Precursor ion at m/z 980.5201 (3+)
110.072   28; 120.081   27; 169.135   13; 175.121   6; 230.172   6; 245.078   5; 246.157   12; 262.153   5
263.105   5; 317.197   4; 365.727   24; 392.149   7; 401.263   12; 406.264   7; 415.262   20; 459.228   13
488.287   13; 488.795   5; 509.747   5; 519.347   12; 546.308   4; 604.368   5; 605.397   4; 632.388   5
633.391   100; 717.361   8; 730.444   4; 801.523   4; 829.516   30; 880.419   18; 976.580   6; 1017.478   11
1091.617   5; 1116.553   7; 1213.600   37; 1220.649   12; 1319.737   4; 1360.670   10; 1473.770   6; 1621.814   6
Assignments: 175.12: y1 +R | 246.16: y2 +A | 488.29: y4 +LE | 717.36: y6 +ND | 880.42: y7 +Y | 1017.48: y8 +H | 1116.55: y9 +V | 1213.60: y10 +P | 1360.67: y11 +F | 1473.77: y12 +L | 406.26: b1 +[+304.2071]-T | 519.35: b2 +L | 633.39: b3 +N | 730.44: b4 +P | 829.52: b5 +V | 976.58: b6 +F | 1091.62: b7 +D | 1220.65: b8 +E | 1319.74: b9 +V | 605.40: a3 | 801.52: a5 | 245.08: internal DE | 263.11: internal FD | 392.15: internal FDE | 459.23: internal PVFD | 110.07: imm H | 120.08: imm F
Interpretation: [+304.2071]-TLNPVFDEVFLFPVHYNDLEAR [almost certain, 99%]
Modified residues: a TMTpro tag on the N-terminus; Chemical formula: C132[13C]7H204N30[15N]2O38; Monoisotopic mass: 2938.5190 Da; Mass error: +6.6 ppm; Cleavages seen: 19 of 21; Source protein: Synaptotagmin-9 (Syt9, Q9R0N9); Observed mass: 2938.538 Da; Residues the ladder does not order: N17-D18, L19-E20

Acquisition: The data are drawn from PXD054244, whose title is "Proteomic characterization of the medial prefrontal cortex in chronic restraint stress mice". Sample source (organism): Mus musculus. Recorded for this sample: material: medial prefrontal cortex. Proteins were subjected to digestion with trypsin. Data were collected on Orbitrap Fusion Lumos.